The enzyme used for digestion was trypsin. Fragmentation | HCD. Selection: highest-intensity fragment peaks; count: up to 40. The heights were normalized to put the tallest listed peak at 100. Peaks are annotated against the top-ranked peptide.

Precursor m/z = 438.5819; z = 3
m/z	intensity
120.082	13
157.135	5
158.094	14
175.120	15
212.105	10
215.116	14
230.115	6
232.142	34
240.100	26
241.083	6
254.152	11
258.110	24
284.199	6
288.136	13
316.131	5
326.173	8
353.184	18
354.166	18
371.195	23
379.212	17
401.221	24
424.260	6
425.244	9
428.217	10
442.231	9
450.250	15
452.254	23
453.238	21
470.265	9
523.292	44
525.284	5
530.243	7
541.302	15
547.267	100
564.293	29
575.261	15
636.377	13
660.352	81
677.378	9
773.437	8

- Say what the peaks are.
  547.267: y5-NH3, 660.352: y6-NH3, 232.142: y2, 564.293: y5, 453.238: b4, 354.166: b3, 379.212: y3, 450.250: y4, 175.120: y1, 158.094: y1-NH3, 215.116: y2-NH3, 120.082: F immonium, 677.378: y6, 425.244: a4, 773.437: y7-NH3, 326.173: a3, 284.199: int. IVA, 241.083: b2

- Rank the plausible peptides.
  [-17.0265]-QEIVALLNAFGR, 99%

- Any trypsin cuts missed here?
  Count: 0.

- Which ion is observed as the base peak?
  The peak at m/z 547.267 belongs to y5-NH3, i.e. the last 5 residues (NAFGR), charge 1+ after loss of ammonia.